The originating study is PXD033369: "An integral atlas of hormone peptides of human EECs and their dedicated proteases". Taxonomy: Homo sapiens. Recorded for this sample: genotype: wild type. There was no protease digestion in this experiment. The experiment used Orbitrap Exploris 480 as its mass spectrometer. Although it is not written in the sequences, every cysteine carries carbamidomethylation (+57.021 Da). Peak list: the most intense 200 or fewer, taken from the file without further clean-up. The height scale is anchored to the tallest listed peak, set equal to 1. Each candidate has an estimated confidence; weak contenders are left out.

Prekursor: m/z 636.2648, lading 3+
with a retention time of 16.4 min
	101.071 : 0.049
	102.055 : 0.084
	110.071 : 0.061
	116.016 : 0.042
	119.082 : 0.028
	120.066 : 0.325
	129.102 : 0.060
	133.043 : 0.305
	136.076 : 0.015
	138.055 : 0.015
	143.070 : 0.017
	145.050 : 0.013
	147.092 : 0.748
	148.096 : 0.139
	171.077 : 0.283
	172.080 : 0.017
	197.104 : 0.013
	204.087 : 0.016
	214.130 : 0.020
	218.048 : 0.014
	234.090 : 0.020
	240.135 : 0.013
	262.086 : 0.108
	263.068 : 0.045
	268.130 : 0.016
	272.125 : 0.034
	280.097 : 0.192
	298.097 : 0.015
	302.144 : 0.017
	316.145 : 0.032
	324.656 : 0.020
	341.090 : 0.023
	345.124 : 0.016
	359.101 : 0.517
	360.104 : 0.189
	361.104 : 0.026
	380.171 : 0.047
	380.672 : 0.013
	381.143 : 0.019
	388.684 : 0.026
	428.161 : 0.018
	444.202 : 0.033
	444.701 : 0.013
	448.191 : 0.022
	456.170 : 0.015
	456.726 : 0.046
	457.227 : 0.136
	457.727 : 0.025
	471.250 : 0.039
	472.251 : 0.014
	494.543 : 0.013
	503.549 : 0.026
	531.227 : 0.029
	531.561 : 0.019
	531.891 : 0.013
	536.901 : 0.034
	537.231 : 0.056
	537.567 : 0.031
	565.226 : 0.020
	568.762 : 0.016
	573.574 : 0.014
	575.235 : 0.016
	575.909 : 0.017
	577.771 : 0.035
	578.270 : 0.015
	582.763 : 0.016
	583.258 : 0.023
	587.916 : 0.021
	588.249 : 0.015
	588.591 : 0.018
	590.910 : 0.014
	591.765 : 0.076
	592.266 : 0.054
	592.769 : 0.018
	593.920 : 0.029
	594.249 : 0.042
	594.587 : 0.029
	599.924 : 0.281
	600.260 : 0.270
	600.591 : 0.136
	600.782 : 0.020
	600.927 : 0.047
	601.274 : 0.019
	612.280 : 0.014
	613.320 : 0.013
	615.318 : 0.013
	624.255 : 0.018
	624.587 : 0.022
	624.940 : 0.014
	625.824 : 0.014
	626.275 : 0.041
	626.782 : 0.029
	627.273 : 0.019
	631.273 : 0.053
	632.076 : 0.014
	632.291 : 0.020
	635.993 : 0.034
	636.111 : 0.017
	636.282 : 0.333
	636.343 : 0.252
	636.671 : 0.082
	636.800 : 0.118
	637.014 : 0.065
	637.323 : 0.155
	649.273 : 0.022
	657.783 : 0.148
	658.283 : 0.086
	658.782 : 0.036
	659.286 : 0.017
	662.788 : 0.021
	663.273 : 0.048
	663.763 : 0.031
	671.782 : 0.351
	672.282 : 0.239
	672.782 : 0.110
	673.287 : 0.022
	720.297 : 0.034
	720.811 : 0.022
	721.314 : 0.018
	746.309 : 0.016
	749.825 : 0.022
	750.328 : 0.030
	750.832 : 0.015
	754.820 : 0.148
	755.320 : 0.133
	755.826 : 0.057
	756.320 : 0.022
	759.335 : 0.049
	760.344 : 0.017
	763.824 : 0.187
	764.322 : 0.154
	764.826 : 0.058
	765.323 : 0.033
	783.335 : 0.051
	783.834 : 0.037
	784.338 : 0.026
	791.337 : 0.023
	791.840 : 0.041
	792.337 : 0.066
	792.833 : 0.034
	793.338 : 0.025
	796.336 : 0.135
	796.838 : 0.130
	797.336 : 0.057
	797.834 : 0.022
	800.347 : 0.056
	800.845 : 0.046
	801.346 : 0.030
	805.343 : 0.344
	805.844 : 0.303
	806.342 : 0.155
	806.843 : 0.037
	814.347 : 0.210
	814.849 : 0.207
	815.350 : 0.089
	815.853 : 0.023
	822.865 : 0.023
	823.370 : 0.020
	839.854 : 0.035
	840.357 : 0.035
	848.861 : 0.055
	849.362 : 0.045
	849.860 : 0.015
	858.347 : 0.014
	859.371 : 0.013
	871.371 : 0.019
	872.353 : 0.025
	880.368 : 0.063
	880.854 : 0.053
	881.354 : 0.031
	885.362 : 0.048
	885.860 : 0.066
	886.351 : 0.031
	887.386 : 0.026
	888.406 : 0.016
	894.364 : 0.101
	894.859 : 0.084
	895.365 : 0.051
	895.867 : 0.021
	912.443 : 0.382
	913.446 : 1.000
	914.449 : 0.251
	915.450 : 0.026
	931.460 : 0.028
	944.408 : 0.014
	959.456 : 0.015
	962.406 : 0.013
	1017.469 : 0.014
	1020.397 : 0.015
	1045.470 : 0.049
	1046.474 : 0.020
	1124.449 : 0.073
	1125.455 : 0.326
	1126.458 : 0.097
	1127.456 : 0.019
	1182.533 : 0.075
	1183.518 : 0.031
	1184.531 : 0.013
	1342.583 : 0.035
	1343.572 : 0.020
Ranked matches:
#1 GRWACQQGTHCPSTCT - 0.99
Elemental formula: C75H115N27O26S3 | Calculated mass: 1905.7669 Da | Mass error: +3.0 ppm | Intensity explained: 36% | Stretches of unproven order: G1-R2, W3-A4
Peak annotations: b11^2 671.782 | b14-H2O^2 805.343 | y1 120.066 | immonium C(cam) 133.043 | b14-H2O^2+i 805.844 | b11^2+i 672.282 | b14^2 814.347 | b14^2+i 814.849 | y2 280.097 | b13^2 763.824 | b14-H2O^2+2i 806.342 | b13^2+i 764.322 | b13-H2O^2 754.820 | b13-H2O^2+i 755.320 | b11^2+2i 672.782 | y2-H2O 262.086 | b15^2 894.364 | b14^2+2i 815.350 | y1-H2O 102.055 | b15^2+i 894.859 | b10^2 591.765 | b10 1182.533 | b15-NH3^2 885.860 | immonium H 110.071 | b13^2+2i 764.826 | b13-H2O^2+2i 755.826 | b10^2+i 592.266 | b5 631.273 | b15^2+2i 895.365 | b9 1045.470 | b6 759.335 | immonium Q 101.071 | b11-NH3^2 663.273 | b15-H2O^2 885.362 | b6^2 380.171 | b4 471.250 | b14-H2O^2+3i 806.843 | b12^2 720.297 | b13^2+3i 765.323 | b7^2 444.202 | b5^2 316.145 | b7 887.386 | b14^2+3i 815.853 | b10-NH3^2 583.258 | b13-H2O^2+3i 756.320 | b11^2+3i 673.287 | b15^2+3i 895.867 | y5 565.226 | b9+i 1046.474 | b2 214.130 | y3 381.143 | b10^2+2i 592.769 | b6+i 760.344 | int. CPS 345.124 | b10-H2O^2 582.763 | int. GTHC 456.170 | y9 1020.397 | b4+i 472.251 | a9 1017.469 | b8 944.408 | b2-NH3 197.104 | b6^2+i 380.672 | b7^2+i 444.701